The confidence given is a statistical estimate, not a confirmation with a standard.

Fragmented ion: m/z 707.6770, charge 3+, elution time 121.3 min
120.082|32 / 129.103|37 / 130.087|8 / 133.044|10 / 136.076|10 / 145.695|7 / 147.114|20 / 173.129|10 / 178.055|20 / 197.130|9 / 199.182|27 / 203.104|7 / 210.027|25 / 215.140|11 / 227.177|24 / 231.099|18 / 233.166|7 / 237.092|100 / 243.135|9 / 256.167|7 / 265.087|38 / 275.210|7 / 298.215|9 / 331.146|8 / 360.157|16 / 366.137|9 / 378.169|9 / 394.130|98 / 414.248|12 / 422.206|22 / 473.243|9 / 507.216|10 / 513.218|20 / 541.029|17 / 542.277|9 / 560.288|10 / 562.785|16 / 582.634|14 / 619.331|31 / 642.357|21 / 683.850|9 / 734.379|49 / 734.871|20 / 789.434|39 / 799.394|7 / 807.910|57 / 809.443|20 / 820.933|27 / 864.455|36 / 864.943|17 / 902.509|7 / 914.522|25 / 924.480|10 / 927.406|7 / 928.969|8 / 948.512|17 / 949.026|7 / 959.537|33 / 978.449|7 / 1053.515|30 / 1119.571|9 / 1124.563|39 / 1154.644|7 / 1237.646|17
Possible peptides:
1. C[Trioxidation]LELFTELAEDKENYKK, 85%
2. something unlisted, 15%
PTMs: trioxidation on C1
Elemental formula: C92H145N21O34S
Cleavages seen: 12 of 16
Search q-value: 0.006
Taxon: Homo sapiens
Neutral mass: 2120.009 Da
Fragment matches: F immonium = 120.082, y1-H2O+ = 129.103, y1-NH3+ = 130.087, Y immonium = 136.076, y1+ = 147.114, internal TE-CO = 203.104, internal LE-CO = 215.140, internal TE = 231.099, a2+ = 237.092, internal LE = 243.135, b2+ = 265.087, y2+ = 275.210, internal FTE-H2O = 360.157, a3+ = 366.137, internal FTE = 378.169, b3+ = 394.130, b4+ = 507.216, y9++ = 562.785, y10++ = 619.331, y11++ = 683.850, y12++ = 734.379, y13-NH3++ = 799.394, y13++ = 807.910, y6+ = 809.443, y14++ = 864.455, y7+ = 924.480, y15++ = 928.969, y8+ = 1053.515, y9+ = 1124.563, y10+ = 1237.646

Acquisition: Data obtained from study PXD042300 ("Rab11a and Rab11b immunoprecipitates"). The biological source of the sample is Homo sapiens. Recorded for this sample: strain: HEK293T; material: cell lysate immunoprecipitate; genotype: transient overexpression of 3xFLAG-RAB11B; treatment: pull-down bait: FLAG-RAB11B; extract: anti-FLAG M2 immunoprecipitate, SDS-PAGE in-gel trypsin digest. Peptides were generated by digestion with trypsin. Fragmentation was carried out by HCD, with Q Exactive HF as the instrument.